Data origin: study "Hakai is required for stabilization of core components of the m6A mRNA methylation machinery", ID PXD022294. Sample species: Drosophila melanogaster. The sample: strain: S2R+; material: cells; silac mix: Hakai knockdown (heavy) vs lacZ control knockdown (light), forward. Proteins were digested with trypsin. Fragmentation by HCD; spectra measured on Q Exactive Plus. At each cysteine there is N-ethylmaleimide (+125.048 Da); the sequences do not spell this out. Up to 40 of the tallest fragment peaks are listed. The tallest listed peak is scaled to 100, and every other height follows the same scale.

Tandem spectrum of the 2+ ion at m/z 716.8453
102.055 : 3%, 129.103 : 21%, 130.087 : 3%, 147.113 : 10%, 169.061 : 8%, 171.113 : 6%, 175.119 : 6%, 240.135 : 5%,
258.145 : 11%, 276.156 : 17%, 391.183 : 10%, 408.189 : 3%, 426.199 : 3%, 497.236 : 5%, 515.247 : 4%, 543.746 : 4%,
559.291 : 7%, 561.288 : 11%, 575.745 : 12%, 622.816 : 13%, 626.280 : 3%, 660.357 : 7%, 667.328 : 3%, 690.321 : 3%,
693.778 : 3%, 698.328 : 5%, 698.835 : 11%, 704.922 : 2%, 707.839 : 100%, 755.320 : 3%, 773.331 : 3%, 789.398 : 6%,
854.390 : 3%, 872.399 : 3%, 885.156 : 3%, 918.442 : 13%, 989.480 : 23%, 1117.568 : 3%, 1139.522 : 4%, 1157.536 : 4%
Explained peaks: [(102.055, "imm(E)"), (129.103, "y1-H2O"), (130.087, "y1-NH3"), (147.113, "y1"), (169.061, "b2-H2O"), (171.113, "internal-GI"), (258.145, "y2-H2O"), (276.156, "y2"), (391.183, "y3"), (426.199, "b4-H2O"), (497.236, "b5-H2O"), (515.247, "b5"), (559.291, "y10^2"), (561.288, "y5"), (626.280, "b6-H2O"), (660.357, "y6"), (667.328, "y12^2"), (707.839, "parent-H2O^2"), (755.320, "b7-H2O"), (773.331, "b7"), (789.398, "y7"), (854.390, "b8-H2O"), (872.399, "b8"), (918.442, "y8"), (989.480, "y9"), (1117.568, "y10"), (1139.522, "b11-H2O"), (1157.536, "b11")]
Candidate peptides: {"[Acetyl]-GSEKAEEVGIDEK": "90%"}
Modifications: acetylation on the N-terminus; Calculated mass: 1431.6729 Da; Error: +2.2 ppm; Bonds covered: 10 of 12; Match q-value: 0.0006; Source protein: serine--tRNA ligase (SerRS, Q9VQL1); Neutral mass: 1431.676 Da; Residues whose order the peaks leave open: S2-E3, G9-I10